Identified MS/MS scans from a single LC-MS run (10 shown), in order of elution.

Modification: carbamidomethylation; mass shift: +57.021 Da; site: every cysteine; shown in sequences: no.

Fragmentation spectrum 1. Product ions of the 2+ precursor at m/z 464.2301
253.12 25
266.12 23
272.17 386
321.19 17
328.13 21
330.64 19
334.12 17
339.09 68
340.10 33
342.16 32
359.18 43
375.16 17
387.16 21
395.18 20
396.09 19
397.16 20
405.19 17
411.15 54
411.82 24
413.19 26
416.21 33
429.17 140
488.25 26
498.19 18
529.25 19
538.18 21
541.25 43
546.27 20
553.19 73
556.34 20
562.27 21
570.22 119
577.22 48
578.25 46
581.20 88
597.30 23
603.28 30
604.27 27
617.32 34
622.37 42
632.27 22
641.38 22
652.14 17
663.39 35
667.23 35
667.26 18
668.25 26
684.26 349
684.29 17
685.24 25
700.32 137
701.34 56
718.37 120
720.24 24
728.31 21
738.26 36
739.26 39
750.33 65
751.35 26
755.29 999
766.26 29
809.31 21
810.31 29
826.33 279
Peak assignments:
y(2)+	272.17
y(6)-NH3++	342.16
y(4)+	488.25
y(5)+	603.28
y(6)+	700.32
Call: AGVPDTDPR (prob. 90%)
Precursor error: -0.1 ppm; From protein: Uronate isomerase (uxaC, B8H5V4)

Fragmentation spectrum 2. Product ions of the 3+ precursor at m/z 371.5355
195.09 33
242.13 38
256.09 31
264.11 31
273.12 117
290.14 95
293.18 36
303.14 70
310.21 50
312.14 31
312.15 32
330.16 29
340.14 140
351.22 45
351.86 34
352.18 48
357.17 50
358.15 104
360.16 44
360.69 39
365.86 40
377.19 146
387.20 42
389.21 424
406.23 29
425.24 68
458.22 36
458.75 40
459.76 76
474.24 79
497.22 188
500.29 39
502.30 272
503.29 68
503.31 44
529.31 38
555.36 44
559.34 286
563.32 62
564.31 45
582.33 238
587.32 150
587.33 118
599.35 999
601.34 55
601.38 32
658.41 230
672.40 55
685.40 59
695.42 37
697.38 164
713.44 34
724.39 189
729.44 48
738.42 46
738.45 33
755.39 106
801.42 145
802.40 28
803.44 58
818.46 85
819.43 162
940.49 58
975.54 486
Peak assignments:
b(2)+	195.09
y(2)-NH3+	273.12
y(2)+	290.14
a(3)+	330.16
b(3)-H2O+	340.14
b(3)+	358.15
p-NH3+++	365.86
int GYR	377.19
y(3)+	389.21
y(7)++	459.76
int GYRP	474.24
b(4)-NH3+	497.22
y(4)+	502.30
y(5)-NH3+	582.33
y(5)+	599.35
b(6)+	724.39
y(6)-NH3+	738.42
y(8)+	975.54
Call: HGYRPLVDR (prob. 99%)
Precursor error: -3.6 ppm; From protein: Beta-lactamase repressor (CCNA_01578, A0A0H3C9S9)

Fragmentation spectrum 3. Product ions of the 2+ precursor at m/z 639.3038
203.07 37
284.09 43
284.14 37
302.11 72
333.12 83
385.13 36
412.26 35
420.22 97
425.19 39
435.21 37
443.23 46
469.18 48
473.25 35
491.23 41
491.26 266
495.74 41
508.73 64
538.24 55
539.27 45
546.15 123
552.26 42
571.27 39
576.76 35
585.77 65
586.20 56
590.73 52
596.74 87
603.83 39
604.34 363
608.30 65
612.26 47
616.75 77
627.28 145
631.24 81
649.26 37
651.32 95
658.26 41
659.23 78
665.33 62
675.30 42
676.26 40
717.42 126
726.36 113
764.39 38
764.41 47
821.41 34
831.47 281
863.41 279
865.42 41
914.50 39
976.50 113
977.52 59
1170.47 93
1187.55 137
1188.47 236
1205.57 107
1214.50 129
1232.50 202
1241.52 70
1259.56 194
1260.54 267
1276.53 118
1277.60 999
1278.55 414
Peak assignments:
b(2)+	302.11
b(4)+	552.26
y(5)+	627.28
b(5)+	651.32
y(6)+	726.36
y(7)+	863.41
y(8)+	976.50
p+	1277.60
Call: DWLHVEDHAR (prob. 90%)
Precursor error: -1.4 ppm; From protein: dTDP-glucose 4,6-dehydratase (rfbB, A0A0H3CDX1)
Probable co-eluting peptide: DDAM[Oxidation]NLIASSAR (2+), giving y(4)+ 420.22, y(5)+ 491.26, y(6)+ 604.34, b(6)+ 676.26, y(8)+ 831.47

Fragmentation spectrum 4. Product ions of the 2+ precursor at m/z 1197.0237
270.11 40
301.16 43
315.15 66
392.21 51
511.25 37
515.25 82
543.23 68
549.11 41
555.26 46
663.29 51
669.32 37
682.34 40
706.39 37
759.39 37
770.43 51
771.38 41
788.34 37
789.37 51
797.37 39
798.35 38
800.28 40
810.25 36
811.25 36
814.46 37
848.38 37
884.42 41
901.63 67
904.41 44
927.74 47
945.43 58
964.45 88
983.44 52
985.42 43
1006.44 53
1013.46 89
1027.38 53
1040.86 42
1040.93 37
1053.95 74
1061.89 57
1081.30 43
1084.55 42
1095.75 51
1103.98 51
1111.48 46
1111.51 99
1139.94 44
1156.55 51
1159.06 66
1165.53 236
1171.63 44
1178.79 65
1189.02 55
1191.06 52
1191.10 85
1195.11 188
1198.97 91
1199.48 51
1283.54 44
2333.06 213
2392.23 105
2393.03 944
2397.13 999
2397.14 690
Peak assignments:
b(3)-H2O+	270.11
b(5)+	515.25
y(5)+	555.26
y(8)+	797.37
b(9)-H2O+	945.43
y(10)+	983.44
y(22)++	1103.98
y(12)+	1111.48
y(14)+	1283.54
Call: DATVQM[Oxidation]TTVFGDGAADQGGGFM[Oxidation]GK (prob. 90%)
Precursor error: +0.7 ppm; From protein: AIM24 family protein (CCNA_01172, A0A0H3C5S8)

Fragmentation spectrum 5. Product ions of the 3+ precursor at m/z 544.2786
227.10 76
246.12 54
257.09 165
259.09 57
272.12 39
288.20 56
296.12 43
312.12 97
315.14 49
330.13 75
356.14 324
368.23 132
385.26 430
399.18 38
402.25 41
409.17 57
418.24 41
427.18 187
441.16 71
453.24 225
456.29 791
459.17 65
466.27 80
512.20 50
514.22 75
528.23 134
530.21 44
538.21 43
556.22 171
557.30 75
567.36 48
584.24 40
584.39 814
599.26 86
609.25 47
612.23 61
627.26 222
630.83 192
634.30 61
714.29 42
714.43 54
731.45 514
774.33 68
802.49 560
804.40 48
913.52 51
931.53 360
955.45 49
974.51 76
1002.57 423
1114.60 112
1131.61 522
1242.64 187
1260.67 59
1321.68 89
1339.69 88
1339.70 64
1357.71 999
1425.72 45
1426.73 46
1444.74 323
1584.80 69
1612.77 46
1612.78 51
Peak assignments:
int PE	227.10
a(2)+	246.12
int EE	259.09
int AEA	272.12
y(2)+	288.20
int EEA	330.13
int PEE	356.14
y(3)-NH3+	368.23
y(3)+	385.26
int AFKA	418.24
int PEEA	427.18
y(12)+++	453.24
y(4)+	456.29
int EEAE	459.17
y(8)++	466.27
int PEEAE	556.22
y(10)-H2O++	557.30
y(5)-NH3+	567.36
y(5)+	584.39
int PEEAEA	627.26
y(11)++	630.83
y(6)-NH3+	714.43
y(6)+	731.45
y(7)+	802.49
y(8)-H2O+	913.52
y(8)+	931.53
y(9)+	1002.57
y(10)+	1131.61
y(11)-H2O+	1242.64
y(11)+	1260.67
y(12)-H2O+	1339.70
y(12)+	1357.71
y(13)-H2O+	1426.73
y(13)+	1444.74
Call: WSPEEAEAFKAPIR (prob. 99%)
Precursor error: -0.7 ppm; From protein: Methylcrotonyl-CoA carboxylase carboxyl transferase subunit (CCNA_02252, A0A0H3CBL1)

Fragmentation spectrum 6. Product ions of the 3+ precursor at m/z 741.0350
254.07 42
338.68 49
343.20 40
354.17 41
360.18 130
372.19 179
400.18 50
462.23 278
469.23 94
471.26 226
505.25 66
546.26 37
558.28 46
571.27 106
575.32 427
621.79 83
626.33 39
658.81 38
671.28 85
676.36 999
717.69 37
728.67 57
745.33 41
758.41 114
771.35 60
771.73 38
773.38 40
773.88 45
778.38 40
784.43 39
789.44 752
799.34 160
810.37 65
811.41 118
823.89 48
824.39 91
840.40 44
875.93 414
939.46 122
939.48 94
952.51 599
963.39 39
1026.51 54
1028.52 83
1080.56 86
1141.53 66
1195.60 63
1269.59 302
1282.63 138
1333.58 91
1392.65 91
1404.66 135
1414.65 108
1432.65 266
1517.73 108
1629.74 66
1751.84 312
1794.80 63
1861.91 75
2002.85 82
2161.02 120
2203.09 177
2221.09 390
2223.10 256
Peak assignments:
y(6)++	338.68
b(3)+	343.20
int KDGA	372.19
y(4)+	462.23
b(5)+	471.26
b(11)++	571.27
y(5)+	575.32
int PGWQSD	671.28
y(6)+	676.36
b(15)++	773.38
b(15)++ iso1	773.88
y(7)+	789.44
b(8)+	811.41
b(16)++	823.89
b(16)++ iso1	824.39
y(16)++	875.93
b(9)+	939.46
y(8)+	952.51
b(10)+	1026.51
y(10)+	1080.56
b(11)+	1141.53
y(11)+	1195.60
b(13)+	1269.59
y(12)+	1282.63
y(13)-H2O+	1392.65
a(14)+	1404.66
b(14)-H2O+	1414.65
b(14)+	1432.65
b(16)-NH3+	1629.74
p+	2221.09
Call: VKDGAPGWQSDGAYLTITGER (prob. 99%)
Precursor error: +0.9 ppm; From protein: AcrB-family cation/multidrug efflux pump (CCNA_02809, A0A0H3CBK5)

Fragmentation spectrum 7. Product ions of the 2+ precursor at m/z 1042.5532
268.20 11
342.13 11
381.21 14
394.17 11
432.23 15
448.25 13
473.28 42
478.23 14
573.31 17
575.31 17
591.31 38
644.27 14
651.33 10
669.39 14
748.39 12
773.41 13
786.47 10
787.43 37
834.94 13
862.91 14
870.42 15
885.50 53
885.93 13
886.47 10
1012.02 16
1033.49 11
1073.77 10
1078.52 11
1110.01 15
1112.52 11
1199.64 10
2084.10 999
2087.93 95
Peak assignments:
y(4)+	473.28
b(4)+	478.23
b(5)-H2O+	573.31
b(5)+	591.31
b(7)+	787.43
b(16)++	834.94
y(8)+	885.50
b(11)+	1199.64
p+	2084.10
Call: KFSDIPVVPTDVPTDGQIR (prob. 90%)
Precursor error: -1.5 ppm; From protein: Lipoprotein (CCNA_01445, A0A0H3C6J5)

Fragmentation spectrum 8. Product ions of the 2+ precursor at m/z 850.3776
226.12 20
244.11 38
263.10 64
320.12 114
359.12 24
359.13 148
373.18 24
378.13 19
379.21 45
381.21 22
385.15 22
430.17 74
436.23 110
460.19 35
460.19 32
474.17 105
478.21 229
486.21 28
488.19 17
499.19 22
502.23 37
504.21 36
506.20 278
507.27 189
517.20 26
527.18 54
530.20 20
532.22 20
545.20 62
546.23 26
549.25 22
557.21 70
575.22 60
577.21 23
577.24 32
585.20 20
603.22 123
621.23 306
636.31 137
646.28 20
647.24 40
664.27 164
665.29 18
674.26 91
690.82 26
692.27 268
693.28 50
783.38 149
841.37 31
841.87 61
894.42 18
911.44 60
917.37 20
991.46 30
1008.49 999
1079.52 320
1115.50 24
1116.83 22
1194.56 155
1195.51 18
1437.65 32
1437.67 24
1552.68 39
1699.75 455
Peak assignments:
int GW	244.11
b(2)+	263.10
b(3)+	320.12
int DGW	359.13
y(3)+	379.21
int GWDA	430.17
y(4)+	436.23
a(4)+	478.21
b(4)-H2O+	488.19
int PQFE	502.23
b(4)+	506.20
y(5)+	507.27
b(5)-H2O+	603.22
b(5)+	621.23
y(6)+	636.31
a(6)+	664.27
b(6)-H2O+	674.26
y(12)++	690.82
b(6)+	692.27
y(7)+	783.38
p-H2O++	841.37
p-NH3++	841.87
y(8)-NH3+	894.42
y(8)+	911.44
b(8)+	917.37
y(9)-NH3+	991.46
y(9)+	1008.49
y(10)+	1079.52
y(11)+	1194.56
y(13)+	1437.65
y(14)+	1552.68
p+	1699.75
Call: FDGWDAPQFEAGGFR (prob. 99%)
Precursor error: -1.2 ppm; From protein: 2,3,4,5-tetrahydropyridine-2,6-dicarboxylate N-succinyltransferase (dapD, Q9ABE7)

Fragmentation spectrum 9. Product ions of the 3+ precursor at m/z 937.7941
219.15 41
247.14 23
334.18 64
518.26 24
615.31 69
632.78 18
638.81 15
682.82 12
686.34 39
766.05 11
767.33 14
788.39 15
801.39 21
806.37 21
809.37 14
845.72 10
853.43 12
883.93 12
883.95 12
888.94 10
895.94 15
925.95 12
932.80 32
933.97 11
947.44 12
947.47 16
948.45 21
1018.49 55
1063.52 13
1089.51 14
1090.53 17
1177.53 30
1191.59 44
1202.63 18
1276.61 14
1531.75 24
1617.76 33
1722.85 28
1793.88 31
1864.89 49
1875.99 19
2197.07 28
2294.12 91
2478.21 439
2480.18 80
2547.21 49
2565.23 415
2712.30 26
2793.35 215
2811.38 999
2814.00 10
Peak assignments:
a(2)+	219.15
b(2)+	247.14
b(3)+	334.18
b(5)+	518.26
b(6)+	615.31
y(7)+	686.34
y(9)+	947.47
y(10)+	1018.49
b(20)++	1063.52
b(21)-NH3++	1090.53
y(12)+	1202.63
b(16)+	1722.85
b(17)+	1793.88
b(18)+	1864.89
b(21)+	2197.07
b(22)+	2294.12
y(24)+	2478.21
y(25)-H2O+	2547.21
y(25)+	2565.23
y(26)+	2712.30
p+	2811.38
Call: VFSPSPEDVAWSHAVIAAFNAPENAGK (prob. 90%)
Precursor error: -2.1 ppm; From protein: Citrate lyase beta chain/citryl-CoA lyase subunit (CCNA_03774, A0A0H3CCF9)

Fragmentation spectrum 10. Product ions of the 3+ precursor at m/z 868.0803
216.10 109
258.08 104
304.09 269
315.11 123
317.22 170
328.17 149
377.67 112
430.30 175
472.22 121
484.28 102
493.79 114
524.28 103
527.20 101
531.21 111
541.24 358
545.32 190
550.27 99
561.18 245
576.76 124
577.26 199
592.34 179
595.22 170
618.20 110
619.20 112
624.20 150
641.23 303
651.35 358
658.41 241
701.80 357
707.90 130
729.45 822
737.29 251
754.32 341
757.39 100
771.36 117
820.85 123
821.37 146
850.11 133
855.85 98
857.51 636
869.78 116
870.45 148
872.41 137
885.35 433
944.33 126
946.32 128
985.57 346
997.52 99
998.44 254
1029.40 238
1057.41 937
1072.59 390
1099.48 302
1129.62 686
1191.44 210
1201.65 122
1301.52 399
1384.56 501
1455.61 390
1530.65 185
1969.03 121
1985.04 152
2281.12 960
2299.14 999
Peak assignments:
int SQ	216.10
b(3)+	304.09
int PCG	315.11
y(3)+	317.22
y(4)+	430.30
y(9)-H2O++	484.28
y(5)+	545.32
b(5)+	561.18
b(6)+	618.20
int PCGPDN	641.23
y(13)++	651.35
y(6)+	658.41
y(14)++	707.90
y(7)+	729.45
y(8)+	857.51
b(9)+	944.33
y(9)+	985.57
b(10)+	1057.41
y(10)+	1072.59
y(11)+	1129.62
b(12)+	1301.52
b(13)-H2O+	1384.56
b(14)-H2O+	1455.61
b(15)+	1530.65
y(19)+	1985.04
y(22)-H2O+	2281.12
y(22)+	2299.14
Call: DGMPCGPDNIMLTAGSQQALDLIGK (prob. 99%)
Precursor error: -1.8 ppm; From protein: Aminotransferase class I family protein (CCNA_02244, A0A0H3C9C3)

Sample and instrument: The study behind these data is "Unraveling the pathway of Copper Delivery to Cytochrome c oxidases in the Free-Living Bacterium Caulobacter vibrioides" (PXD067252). The sample was taken from Caulobacter vibrioides NA1000. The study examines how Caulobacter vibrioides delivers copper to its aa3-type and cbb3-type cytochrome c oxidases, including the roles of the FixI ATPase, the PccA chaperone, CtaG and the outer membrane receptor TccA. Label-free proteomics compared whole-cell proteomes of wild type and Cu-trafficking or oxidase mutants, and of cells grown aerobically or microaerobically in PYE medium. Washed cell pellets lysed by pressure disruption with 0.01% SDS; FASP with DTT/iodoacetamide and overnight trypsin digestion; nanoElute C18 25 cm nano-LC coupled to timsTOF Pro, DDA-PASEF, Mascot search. The sample: strain: NA1000; material: whole cells. The protease used was trypsin. These spectra were measured on timsTOF Pro.